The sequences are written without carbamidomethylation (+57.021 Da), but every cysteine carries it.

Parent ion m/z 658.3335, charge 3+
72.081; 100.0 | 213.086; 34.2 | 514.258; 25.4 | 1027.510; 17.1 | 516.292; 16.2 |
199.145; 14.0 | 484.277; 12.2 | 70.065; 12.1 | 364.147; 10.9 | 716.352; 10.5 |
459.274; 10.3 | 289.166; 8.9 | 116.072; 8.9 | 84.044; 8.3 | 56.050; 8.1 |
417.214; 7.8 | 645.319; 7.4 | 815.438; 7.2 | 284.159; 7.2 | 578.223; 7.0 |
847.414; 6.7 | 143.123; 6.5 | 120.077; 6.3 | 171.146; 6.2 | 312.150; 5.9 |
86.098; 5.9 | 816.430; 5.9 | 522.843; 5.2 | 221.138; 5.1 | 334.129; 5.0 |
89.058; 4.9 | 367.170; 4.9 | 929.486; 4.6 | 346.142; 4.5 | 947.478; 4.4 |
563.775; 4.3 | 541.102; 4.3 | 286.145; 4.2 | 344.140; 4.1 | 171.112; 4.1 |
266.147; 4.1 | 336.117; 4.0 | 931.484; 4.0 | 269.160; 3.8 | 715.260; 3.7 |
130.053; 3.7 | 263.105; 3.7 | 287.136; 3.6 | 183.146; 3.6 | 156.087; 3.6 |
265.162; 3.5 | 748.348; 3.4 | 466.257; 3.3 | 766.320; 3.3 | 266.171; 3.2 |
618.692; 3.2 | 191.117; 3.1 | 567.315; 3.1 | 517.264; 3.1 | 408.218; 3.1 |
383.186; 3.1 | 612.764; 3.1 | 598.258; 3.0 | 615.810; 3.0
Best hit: VVADVTFDVPDVAEVQNR, probability 90%
PTMs: none
Formula: C86H137N23O30
Explained intensity: 59%
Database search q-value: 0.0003
Order not shown by the fragments: A3-V5, T6-D8, P10-D11, V12-E14, N17-R18
Marked peaks: 72.081: immonium V | 213.086: internal-PD | 514.258: y_9++ | 1027.510: y_9 | 516.292: y_4 | 199.145: b_2 | 484.277: b_5 | 70.065: immonium P | 364.147: internal-TFD | 289.166: y_2 | 84.044: immonium E-H2O | 417.214: y_3 | 815.438: y_7 | 847.414: b_8 | 171.146: a_2 | 346.142: internal-TFD-H2O | 171.112: internal-VA | 466.257: b_5-H2O | 567.315: b_6-H2O | 408.218: y_7++

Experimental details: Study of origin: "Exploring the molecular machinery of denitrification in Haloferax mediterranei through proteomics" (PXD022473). The sample comes from Haloferax mediterranei ATCC 33500. The sample: strain: R-4 (ATCC 33500); material: membrane fraction (detergent micelles); genotype: wild type; treatment: anaerobic with 50 mM nitrate (denitrifying); time: 6 days anaerobic incubation; medium: 20% salt water with 0.5% yeast extract; extract: Triton X-100 solubilised membrane proteins; method: reversed-phase peptide LC, positive ESI QTOF, Auto MS/MS. The sample was digested using trypsin. Peptides were fragmented with CID.